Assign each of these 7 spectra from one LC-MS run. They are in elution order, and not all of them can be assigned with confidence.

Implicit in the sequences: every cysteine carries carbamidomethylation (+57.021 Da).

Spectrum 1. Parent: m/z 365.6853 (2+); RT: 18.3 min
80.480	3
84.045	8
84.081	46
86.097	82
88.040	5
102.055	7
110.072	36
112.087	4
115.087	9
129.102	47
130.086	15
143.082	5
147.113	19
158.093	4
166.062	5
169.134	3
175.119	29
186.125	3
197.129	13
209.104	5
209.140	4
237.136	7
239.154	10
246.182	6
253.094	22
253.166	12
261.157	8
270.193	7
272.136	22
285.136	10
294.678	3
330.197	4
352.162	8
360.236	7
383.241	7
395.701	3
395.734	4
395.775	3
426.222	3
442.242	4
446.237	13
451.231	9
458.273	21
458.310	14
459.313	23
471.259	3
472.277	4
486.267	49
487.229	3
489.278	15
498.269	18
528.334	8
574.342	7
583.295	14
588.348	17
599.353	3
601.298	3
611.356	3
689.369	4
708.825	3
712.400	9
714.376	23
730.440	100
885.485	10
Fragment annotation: no ion series assigned
First choice: no confident match
Neutral mass: 729.356 Da
Part of the spectrum fits: LRSEIDHVK (3+, m/z 366.21): y1 147.11, y2 246.18, b2 270.19, y3 383.24, b4 486.27, y4 498.27, b5 599.35, y5 611.36, b6 714.38

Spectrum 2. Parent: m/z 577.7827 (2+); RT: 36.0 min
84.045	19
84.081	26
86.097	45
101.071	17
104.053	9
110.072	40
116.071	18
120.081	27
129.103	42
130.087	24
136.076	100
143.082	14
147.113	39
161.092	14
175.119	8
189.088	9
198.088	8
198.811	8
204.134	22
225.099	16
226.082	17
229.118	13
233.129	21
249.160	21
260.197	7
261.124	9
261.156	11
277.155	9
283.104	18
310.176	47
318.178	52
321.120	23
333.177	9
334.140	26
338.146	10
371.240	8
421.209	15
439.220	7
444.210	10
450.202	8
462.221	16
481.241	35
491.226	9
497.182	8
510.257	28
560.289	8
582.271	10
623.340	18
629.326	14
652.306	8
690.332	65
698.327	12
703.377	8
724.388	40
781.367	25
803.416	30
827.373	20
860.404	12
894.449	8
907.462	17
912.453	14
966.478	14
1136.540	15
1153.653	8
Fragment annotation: {"E-H2O immonium": 84.05, "K-NH3 immonium": 84.08, "L/I immonium": 86.10, "a1": 101.07, "M immonium": 104.05, "y1-H2O": 129.10, "y1-NH3": 130.09, "Y immonium": 136.08, "y1": 147.11, "b2-H2O": 225.10, "b2-NH3": 226.08, "b3-NH3": 283.10, "y2": 310.18, "y3-H2O": 421.21, "y3": 439.22, "y4": 510.26, "y5": 623.34, "b7-H2O": 698.33, "y6": 724.39, "b8-H2O": 827.37, "y8": 912.45}
First choice: QNGMTLAEYK
Confidence: 98%
Other contenders: none
PTMs: none
Monoisotopic mass: 1153.5438 Da
Mass error: +6.1 ppm
Backbone bonds with an ion: 7 of 9
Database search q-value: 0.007
Neutral mass: 1153.551 Da
Order taken from the database: Q1-N2, G3-M4

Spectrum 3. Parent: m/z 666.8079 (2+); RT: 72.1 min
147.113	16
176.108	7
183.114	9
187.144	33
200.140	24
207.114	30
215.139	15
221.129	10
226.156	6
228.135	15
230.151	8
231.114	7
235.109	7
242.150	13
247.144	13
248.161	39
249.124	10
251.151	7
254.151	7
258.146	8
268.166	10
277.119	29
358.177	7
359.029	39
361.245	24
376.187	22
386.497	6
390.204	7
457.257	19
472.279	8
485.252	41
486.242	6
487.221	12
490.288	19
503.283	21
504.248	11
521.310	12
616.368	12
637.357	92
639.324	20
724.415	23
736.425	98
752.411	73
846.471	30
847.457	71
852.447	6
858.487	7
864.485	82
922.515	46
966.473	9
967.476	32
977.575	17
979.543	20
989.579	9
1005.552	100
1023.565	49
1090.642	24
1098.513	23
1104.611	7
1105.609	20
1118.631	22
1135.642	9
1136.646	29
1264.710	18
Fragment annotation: no ion series assigned
First choice: unknown
Neutral mass: 1331.601 Da
Part of the spectrum fits: FTVHPGILGTLQVFEITK (3+, m/z 667.38): y1 147.11, y2 248.16, b2 249.12, y3 361.25, b4 485.25, y4 490.29, y5 637.36, b6 639.32, y6 736.43, b7 752.41, y7 864.49, b9 922.52, b10 1023.57, y10 1135.64, b11 1136.65, b12 1264.71

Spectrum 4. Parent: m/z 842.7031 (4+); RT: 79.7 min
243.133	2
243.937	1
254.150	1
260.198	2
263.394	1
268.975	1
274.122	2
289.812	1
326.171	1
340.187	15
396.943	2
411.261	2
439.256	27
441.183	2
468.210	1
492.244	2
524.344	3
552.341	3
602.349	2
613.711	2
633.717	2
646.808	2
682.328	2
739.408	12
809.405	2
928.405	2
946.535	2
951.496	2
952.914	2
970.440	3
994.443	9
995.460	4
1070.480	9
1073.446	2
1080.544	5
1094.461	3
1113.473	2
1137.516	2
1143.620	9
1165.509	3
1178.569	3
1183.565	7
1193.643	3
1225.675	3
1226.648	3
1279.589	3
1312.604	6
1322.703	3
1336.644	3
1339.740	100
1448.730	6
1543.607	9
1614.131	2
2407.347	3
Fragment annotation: no ion series assigned
First choice: not identified
Neutral mass: 3366.783 Da

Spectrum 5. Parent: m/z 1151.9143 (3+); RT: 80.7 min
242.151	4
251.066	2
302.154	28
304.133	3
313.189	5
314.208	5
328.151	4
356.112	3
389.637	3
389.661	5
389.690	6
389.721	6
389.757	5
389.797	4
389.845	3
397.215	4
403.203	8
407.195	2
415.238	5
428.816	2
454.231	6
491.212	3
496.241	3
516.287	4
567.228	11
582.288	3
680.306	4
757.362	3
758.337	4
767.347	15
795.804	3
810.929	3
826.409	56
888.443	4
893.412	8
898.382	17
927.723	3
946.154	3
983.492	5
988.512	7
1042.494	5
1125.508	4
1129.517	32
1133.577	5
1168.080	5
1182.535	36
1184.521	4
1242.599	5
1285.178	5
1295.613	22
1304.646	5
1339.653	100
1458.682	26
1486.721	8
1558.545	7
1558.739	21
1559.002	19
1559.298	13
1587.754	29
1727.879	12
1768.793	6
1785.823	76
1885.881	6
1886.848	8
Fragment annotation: no ion series assigned
First choice: no confident match
Neutral mass: 3452.721 Da
Part of the spectrum fits: AMVITPTEYLGNIMSLCMEK (2+, m/z 1151.05): b3 302.15, y3 407.20, b4 415.24, b5 516.29, y4 567.23, y5 680.31, y6 767.35, y7 898.38, y9 1125.51, y10 1182.54, y11 1295.61, y12 1458.68, y15 1785.82

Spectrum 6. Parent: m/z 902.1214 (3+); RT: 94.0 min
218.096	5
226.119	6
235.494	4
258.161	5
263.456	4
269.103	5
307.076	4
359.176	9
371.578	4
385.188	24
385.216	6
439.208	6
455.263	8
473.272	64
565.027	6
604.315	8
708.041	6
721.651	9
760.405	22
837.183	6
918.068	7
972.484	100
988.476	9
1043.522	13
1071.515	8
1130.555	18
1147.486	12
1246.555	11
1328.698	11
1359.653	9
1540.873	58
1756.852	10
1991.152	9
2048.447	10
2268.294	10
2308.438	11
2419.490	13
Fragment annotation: no ion series assigned
First choice: unidentified
Neutral mass: 2703.342 Da

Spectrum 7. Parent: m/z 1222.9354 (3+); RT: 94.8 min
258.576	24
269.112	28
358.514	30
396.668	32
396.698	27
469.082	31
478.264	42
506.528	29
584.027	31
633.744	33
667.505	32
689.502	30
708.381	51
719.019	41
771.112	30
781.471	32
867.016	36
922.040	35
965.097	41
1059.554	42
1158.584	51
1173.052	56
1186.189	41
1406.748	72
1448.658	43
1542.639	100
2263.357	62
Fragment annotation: no ion series assigned
First choice: none found
Neutral mass: 3665.784 Da

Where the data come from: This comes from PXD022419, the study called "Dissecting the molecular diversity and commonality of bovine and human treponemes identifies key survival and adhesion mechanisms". Cell pellets lysed in SDS/DTT with heating and sonication, FASP digestion with trypsin, desalted; nanoLC on a 50 cm C18 column with a 90 min gradient; Q Exactive data-dependent top-10 HCD. Experimental condition: organism: Treponema phagedenis; material: cell pellet. For digestion, trypsin was used. Instrument: Q Exactive.